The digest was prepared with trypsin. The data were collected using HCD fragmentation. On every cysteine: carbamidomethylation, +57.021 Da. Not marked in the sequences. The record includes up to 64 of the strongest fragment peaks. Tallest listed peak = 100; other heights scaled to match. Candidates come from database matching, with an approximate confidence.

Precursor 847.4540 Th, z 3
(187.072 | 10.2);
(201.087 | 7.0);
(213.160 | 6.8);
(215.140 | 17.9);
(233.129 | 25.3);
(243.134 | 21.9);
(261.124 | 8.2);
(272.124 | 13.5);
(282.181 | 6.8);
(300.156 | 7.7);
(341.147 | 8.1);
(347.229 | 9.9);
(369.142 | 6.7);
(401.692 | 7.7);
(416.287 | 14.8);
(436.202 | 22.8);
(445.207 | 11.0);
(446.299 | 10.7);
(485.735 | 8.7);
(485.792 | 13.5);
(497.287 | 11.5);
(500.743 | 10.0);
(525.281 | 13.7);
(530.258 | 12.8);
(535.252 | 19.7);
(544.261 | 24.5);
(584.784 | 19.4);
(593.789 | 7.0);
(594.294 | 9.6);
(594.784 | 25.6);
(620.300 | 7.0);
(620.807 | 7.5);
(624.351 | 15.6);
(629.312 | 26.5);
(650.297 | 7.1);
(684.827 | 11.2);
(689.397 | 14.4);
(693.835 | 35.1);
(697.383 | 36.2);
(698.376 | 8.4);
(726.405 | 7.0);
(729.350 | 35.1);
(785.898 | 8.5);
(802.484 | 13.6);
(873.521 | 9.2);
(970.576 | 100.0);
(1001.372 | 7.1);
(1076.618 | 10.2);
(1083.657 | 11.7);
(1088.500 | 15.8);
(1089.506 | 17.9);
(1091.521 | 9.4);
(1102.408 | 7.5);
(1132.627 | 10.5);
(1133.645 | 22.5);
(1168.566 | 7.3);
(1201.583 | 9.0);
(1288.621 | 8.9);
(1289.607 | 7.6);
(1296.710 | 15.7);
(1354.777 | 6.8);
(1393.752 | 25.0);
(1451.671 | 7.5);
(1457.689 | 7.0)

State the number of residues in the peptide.
23 amino acid residues.

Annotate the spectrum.
347.229 y3 +TVK; 446.299 y4 +V; 689.397 y6 +GW; 802.484 y7 +L; 873.521 y8 +A; 970.576 y9 +P; 485.792 y9++; 1083.657 y10 +L; 1354.777 y13 +AEA; 500.743 b8++; 544.261 b9++ +S; 593.789 b10++ +V; 629.312 b11++ +A; 693.835 b12++ +E; 1457.689 b13 +A; 729.350 b13++; 785.898 b14++ +L; 215.140 y4-NH3++; 535.252 b9-H2O++; 1168.566 b10-H2O; 584.784 b10-H2O++; 620.300 b11-H2O++; 684.827 b12-H2O++; 201.087 internal AE; 272.124 internal AEA; 282.181 internal ALP; 300.156 internal VAE; 525.281 internal PALGW; 624.351 internal PALGWV; 594.294 b10++ 13C; 620.807 b11-H2O++ 13C

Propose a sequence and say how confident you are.
TPHWNHLNSVAEALPALGWVTVK
Conf.: very high, 99%

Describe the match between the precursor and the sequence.
That is an error of +2.6 ppm, since the calculated m/z is 847.4518.

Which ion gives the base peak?
The signal at m/z 970.576 is annotated y9: the last 9 residues (PALGWVTVK), charge 1+.

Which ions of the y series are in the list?
y3, y4, y6, y7, y8, y9, y10 and y13.